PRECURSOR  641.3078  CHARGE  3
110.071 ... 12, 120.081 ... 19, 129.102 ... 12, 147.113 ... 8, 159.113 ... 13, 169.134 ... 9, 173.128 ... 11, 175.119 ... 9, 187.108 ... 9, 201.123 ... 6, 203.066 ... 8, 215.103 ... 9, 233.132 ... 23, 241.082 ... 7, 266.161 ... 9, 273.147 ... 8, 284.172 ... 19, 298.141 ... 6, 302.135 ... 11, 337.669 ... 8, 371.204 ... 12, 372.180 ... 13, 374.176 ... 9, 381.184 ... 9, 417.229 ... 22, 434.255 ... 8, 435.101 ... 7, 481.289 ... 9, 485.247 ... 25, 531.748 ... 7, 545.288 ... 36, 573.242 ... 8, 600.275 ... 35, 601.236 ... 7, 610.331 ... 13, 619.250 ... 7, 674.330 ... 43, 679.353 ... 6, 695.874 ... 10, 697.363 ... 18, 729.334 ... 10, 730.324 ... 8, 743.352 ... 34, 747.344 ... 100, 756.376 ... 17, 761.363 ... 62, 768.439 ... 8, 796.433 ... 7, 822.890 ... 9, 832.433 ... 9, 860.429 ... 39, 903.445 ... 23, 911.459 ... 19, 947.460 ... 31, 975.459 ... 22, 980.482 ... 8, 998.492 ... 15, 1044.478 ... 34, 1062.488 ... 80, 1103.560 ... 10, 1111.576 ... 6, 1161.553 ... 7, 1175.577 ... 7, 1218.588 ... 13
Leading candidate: RM(ox)LQESVDSLFDNSHK
Conf.: near certain
Close rivals: none found
Precursor error: +0.8 ppm | Backbone bonds with an ion: 13 of 15 | Residues the ladder does not order: R1-L3
Annotated peaks: imm. H 110.071, imm. F 120.081, y1-H2O 129.102, y1 147.113, internal-SV-CO 159.113, internal-SL-CO 173.128, internal-SV 187.108, internal-SL 201.123, internal-DS 203.066, internal-VD 215.103, y2-H2O 266.161, b4 2+ 273.147, y2 284.172, internal-SVD 302.135, b5 2+ 337.669, y3 371.204, b6-H2O 2+ 372.180, y6 2+ 374.176, b6 2+ 381.184, b3 417.229, b4-CH4SO 481.289, y4 485.247, b9 2+ 531.748, b4 545.288, y5 600.275, b5-CH4SO 610.331, b5 674.330, b6-CH4SO 697.363, y6-H2O 729.334, y6-NH3 730.324, b6-H2O 743.352, y6 747.344, b6 761.363, b7-CH4SO 796.433, a7 832.433, b7 860.429, b8-CH4SO 911.459, y8 947.460, b8 975.459, b9-CH4SO 998.492, b9-H2O 1044.478, b9 1062.488, b10-CH4SO 1111.576, y10 1161.553, b10 1175.577

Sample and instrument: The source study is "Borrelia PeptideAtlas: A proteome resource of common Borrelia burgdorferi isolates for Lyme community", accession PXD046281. Material from Borreliella burgdorferi was analysed. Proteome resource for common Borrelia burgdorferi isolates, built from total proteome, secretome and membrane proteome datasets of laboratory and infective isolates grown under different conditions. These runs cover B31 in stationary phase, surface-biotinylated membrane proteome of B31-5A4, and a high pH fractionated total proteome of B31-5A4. The sample: run type: fraction series; strain: B31-5A4; extract: total proteome, high pH reversed-phase fractionation; fraction: fraction 4.